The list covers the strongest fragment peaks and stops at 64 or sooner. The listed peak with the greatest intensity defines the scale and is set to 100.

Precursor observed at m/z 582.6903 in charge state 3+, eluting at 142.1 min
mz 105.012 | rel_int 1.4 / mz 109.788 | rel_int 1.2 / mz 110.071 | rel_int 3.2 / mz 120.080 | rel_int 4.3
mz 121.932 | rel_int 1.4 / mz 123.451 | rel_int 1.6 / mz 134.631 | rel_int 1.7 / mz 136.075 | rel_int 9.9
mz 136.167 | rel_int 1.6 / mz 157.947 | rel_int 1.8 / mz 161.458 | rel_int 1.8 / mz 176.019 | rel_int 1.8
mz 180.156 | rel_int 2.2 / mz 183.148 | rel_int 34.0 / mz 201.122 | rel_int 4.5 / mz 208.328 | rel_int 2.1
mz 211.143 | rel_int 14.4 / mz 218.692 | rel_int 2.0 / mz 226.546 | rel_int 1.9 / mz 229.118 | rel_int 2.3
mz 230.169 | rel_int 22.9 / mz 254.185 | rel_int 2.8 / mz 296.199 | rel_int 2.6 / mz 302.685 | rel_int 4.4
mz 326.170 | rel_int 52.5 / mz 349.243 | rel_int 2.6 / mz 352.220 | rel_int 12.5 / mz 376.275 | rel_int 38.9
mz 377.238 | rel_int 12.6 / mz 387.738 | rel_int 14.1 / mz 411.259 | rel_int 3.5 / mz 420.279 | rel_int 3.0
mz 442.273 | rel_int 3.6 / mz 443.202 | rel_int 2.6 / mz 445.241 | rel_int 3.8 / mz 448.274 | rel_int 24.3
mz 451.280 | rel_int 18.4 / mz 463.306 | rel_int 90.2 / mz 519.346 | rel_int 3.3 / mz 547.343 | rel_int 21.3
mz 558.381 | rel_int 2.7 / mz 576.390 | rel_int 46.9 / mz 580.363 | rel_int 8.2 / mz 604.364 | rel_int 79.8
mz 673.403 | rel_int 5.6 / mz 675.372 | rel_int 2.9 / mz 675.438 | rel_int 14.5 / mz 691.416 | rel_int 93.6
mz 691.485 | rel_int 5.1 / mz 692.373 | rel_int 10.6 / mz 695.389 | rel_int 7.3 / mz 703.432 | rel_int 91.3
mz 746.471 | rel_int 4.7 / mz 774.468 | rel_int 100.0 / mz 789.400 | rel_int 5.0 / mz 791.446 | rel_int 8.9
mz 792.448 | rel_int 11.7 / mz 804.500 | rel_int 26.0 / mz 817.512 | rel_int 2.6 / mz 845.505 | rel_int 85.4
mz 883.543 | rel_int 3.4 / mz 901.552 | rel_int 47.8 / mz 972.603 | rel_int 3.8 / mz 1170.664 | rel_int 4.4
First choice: [TMT6plex]-FAVGVAAPLDLSK[TMT6plex] (almost certain)
Chemical formula: C76[13C]8H138N16[15N]2O21
Theoretical neutral mass: 1745.0493 Da
Share of listed intensity explained: 87%
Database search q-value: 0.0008
From protein: Calponin-homology (CH) domain-containing protein (FLNB, A0ABI7YC43)
Protein positions: 934-946
Organism: Felis catus
Precursor neutral mass: 1745.049 Da
Cleavage: one end was not made by the enzyme
Order taken from the database: none
Peak labels:
mz 105.012 | rel_int 1.4 | annotation n/a / mz 109.788 | rel_int 1.2 | annotation n/a / mz 110.071 | rel_int 3.2 | annotation n/a / mz 120.080 | rel_int 4.3 | annotation F immonium
mz 121.932 | rel_int 1.4 | annotation n/a / mz 123.451 | rel_int 1.6 | annotation n/a / mz 134.631 | rel_int 1.7 | annotation n/a / mz 136.075 | rel_int 9.9 | annotation n/a
mz 136.167 | rel_int 1.6 | annotation n/a / mz 157.947 | rel_int 1.8 | annotation n/a / mz 161.458 | rel_int 1.8 | annotation n/a / mz 176.019 | rel_int 1.8 | annotation n/a
mz 180.156 | rel_int 2.2 | annotation n/a / mz 183.148 | rel_int 34.0 | annotation int(PL-CO) / mz 201.122 | rel_int 4.5 | annotation int(LS) / mz 208.328 | rel_int 2.1 | annotation n/a
mz 211.143 | rel_int 14.4 | annotation int(PL) / mz 218.692 | rel_int 2.0 | annotation n/a / mz 226.546 | rel_int 1.9 | annotation n/a / mz 229.118 | rel_int 2.3 | annotation int(LD)
mz 230.169 | rel_int 22.9 | annotation tag ion / mz 254.185 | rel_int 2.8 | annotation n/a / mz 296.199 | rel_int 2.6 | annotation n/a / mz 302.685 | rel_int 4.4 | annotation n/a
mz 326.170 | rel_int 52.5 | annotation int(PLD) / mz 349.243 | rel_int 2.6 | annotation a(1)+ / mz 352.220 | rel_int 12.5 | annotation n/a / mz 376.275 | rel_int 38.9 | annotation y(1)+
mz 377.238 | rel_int 12.6 | annotation b(1)+ / mz 387.738 | rel_int 14.1 | annotation n/a / mz 411.259 | rel_int 3.5 | annotation n/a / mz 420.279 | rel_int 3.0 | annotation a(2)+
mz 442.273 | rel_int 3.6 | annotation y(6)-H2O++ / mz 443.202 | rel_int 2.6 | annotation n/a / mz 445.241 | rel_int 3.8 | annotation n/a / mz 448.274 | rel_int 24.3 | annotation b(2)+
mz 451.280 | rel_int 18.4 | annotation y(6)++ / mz 463.306 | rel_int 90.2 | annotation y(2)+ / mz 519.346 | rel_int 3.3 | annotation a(3)+ / mz 547.343 | rel_int 21.3 | annotation b(3)+
mz 558.381 | rel_int 2.7 | annotation y(3)-H2O+ / mz 576.390 | rel_int 46.9 | annotation y(3)+ / mz 580.363 | rel_int 8.2 | annotation n/a / mz 604.364 | rel_int 79.8 | annotation b(4)+
mz 673.403 | rel_int 5.6 | annotation y(4)-H2O+ / mz 675.372 | rel_int 2.9 | annotation n/a / mz 675.438 | rel_int 14.5 | annotation a(5)+ / mz 691.416 | rel_int 93.6 | annotation y(4)+
mz 691.485 | rel_int 5.1 | annotation n/a / mz 692.373 | rel_int 10.6 | annotation n/a / mz 695.389 | rel_int 7.3 | annotation n/a / mz 703.432 | rel_int 91.3 | annotation b(5)+
mz 746.471 | rel_int 4.7 | annotation a(6)+ / mz 774.468 | rel_int 100.0 | annotation b(6)+ / mz 789.400 | rel_int 5.0 | annotation n/a / mz 791.446 | rel_int 8.9 | annotation n/a
mz 792.448 | rel_int 11.7 | annotation n/a / mz 804.500 | rel_int 26.0 | annotation y(5)+ / mz 817.512 | rel_int 2.6 | annotation a(7)+ / mz 845.505 | rel_int 85.4 | annotation b(7)+
mz 883.543 | rel_int 3.4 | annotation y(6)-H2O+ / mz 901.552 | rel_int 47.8 | annotation y(6)+ / mz 972.603 | rel_int 3.8 | annotation n/a / mz 1170.664 | rel_int 4.4 | annotation b(10)+

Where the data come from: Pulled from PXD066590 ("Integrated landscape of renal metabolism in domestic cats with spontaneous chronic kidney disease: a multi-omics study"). The sample derives from Felis catus. Experimental condition: material: kidney cortex. Digestion was done with trypsin. The spectra were recorded on Orbitrap Fusion Lumos.